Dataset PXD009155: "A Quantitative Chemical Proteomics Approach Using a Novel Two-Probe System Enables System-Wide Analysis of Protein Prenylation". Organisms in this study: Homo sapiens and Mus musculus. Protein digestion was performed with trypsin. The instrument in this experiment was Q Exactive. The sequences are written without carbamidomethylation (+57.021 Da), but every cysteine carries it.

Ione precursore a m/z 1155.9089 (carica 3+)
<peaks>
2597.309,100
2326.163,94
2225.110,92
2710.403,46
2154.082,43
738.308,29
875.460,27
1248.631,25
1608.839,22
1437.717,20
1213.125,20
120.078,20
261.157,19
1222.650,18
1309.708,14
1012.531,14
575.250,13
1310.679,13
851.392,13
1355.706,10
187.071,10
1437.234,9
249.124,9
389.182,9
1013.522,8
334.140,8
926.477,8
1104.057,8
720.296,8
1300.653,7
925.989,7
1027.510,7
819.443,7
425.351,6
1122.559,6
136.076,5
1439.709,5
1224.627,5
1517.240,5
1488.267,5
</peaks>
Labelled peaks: 261.157: y2; 875.460: y8; 1012.531: y9; 1222.650: y11; 1309.708: y12; 926.477: y16^2; 2154.082: y19; 2225.110: y20; 2326.163: y21; 1213.125: y22^2; 1248.631: y23^2; 2597.309: y24; 2710.403: y25; 1355.706: y25^2; 1437.234: y26^2; 187.071: b2; 334.140: b3; 1122.559: b21^2; 1104.057: y20-H2O^2; 575.250: b6-H2O; 738.308: b7-H2O; 851.392: b8-H2O; 249.124: int. FT; 120.078: Imm-F; 136.076: Imm-Y
Best hit: GEFTGTYITAVTATSNEIK[+43.0058]ESPLHGTQNTINK (0.85)
Error: -0.3 ppm
Intensity explained: 83%
Cleavages seen: 16 of 31
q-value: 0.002
Source protein: Avidin (AVD, P02701)
Position in protein: 51-82
Taxon: Gallus gallus
Neutral mass: 3464.705 Da
Order taken from the database: G1-E2, T4-T6, T14-N16, E17-E20, P22-L23, G25-I30, N31-K32